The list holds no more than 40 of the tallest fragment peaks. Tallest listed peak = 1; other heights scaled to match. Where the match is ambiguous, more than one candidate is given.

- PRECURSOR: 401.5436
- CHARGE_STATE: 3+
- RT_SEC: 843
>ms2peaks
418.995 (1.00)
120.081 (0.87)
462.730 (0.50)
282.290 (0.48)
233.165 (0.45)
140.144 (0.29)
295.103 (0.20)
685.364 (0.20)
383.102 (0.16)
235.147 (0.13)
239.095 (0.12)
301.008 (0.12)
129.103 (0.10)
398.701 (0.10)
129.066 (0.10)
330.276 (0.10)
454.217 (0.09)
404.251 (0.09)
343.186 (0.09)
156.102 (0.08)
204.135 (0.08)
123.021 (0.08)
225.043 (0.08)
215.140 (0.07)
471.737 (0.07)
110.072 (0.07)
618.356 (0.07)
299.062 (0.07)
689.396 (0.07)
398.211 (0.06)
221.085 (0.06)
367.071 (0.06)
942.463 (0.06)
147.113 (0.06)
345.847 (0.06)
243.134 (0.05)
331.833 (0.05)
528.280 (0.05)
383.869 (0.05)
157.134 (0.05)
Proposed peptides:
  FIEQGSHK(lac)GK 0.90
PTMs: lactylation on K8
Measured neutral mass: 1201.609 Da
Order not fixed by the main ion series: E3-Q4, G5-H7
Ion assignments: 110.07 (immonium H); 120.08 (immonium F); 129.10 (y(1)-H2O); 147.11 (y(1)); 204.14 (y(2)); 215.14 (int(IE-CO)); 233.17 (a(2)); 243.13 (int(IE)); 343.19 (y(6)++); 398.21 (y(7)-H2O++); 398.70 (y(7)-NH3++); 404.25 (y(3)); 462.73 (y(8)-H2O++); 471.74 (y(8)++); 528.28 (y(9)++); 685.36 (y(6)); 942.46 (y(8))

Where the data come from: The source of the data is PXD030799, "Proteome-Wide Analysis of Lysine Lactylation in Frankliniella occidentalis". The sample under study is from Frankliniella sp. BIOUG14947-G11. The sample: material: whole insect; extract: anti-lactyllysine immunoaffinity enrichment. Proteins were subjected to digestion with trypsin. Mass spectrometer: Q Exactive HF. Fragmentation method: HCD.